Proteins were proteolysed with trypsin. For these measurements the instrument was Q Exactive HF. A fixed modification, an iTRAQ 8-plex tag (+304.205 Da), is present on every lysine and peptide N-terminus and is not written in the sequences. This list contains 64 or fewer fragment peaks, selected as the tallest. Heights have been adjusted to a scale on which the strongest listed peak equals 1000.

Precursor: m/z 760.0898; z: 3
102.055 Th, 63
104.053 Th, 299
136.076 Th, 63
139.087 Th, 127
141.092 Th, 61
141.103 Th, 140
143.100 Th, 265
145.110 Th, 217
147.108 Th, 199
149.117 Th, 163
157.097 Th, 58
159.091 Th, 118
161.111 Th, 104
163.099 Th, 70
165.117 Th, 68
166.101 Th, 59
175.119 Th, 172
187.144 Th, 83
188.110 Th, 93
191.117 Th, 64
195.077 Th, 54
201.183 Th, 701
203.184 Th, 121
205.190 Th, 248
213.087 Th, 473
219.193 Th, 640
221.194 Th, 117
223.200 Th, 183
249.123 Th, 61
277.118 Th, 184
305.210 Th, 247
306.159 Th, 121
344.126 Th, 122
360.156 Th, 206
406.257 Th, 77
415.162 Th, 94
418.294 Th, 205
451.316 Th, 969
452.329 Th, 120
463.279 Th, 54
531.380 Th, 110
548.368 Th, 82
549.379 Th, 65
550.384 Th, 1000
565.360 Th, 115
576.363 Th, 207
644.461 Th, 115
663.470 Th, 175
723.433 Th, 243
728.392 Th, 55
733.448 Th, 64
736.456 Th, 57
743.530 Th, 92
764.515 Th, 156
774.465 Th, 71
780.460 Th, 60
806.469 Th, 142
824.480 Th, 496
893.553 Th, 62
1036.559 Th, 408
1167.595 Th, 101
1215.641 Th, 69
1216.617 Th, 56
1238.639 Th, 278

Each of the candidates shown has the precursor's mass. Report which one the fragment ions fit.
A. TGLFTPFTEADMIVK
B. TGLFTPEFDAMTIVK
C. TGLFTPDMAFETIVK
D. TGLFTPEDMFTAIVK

C
b and y ions that find a matching peak: 8 for A, 9 for B, 13 for C and 8 for D.

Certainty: 99%
Ions assigned: 451.316 -> y1 | 550.384 -> y2 | 663.470 -> y3 | 764.515 -> y4 | 893.553 -> y5 | 406.257 -> b1 | 463.279 -> b2 | 576.363 -> b3 | 723.433 -> b4 | 824.480 -> b5 | 1036.559 -> b7 | 1167.595 -> b8 | 1238.639 -> b9 | 806.469 -> b5-H2O | 548.368 -> a3 | 213.087 -> internal PD | 249.123 -> internal FT | 277.118 -> internal FE | 344.126 -> internal PDM | 415.162 -> internal PDMA | 102.055 -> imm(E) | 104.053 -> imm(M) | 305.210 -> whole tag